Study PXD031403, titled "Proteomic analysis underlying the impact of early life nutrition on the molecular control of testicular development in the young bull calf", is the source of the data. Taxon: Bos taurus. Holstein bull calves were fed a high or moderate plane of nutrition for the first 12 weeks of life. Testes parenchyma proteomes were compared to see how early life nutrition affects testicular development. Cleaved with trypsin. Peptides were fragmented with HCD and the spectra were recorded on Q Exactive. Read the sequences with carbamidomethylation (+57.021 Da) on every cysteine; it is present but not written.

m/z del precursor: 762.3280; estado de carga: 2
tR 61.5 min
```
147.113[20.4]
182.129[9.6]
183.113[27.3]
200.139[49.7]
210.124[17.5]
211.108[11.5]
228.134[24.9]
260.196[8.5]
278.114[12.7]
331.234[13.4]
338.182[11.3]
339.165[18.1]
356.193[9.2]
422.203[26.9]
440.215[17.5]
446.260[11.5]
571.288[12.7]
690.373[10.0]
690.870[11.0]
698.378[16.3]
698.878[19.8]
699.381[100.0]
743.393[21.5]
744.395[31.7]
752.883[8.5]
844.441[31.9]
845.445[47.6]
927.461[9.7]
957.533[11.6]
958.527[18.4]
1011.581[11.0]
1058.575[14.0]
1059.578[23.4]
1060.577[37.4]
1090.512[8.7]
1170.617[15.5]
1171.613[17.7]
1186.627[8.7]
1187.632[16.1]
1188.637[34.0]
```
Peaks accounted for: y1+ +K (147.113) | y4+ +YNF (571.288) | y7+ +NEI (927.461) | y8+ +Y (1090.512)
ID: SADCYNEIYNFK (90%)
PTMs: only the fixed ones
Calculated monoisotopic mass: 1522.6398 Da
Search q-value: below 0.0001
Taxon: Bos taurus
Neutral mass: 1522.641 Da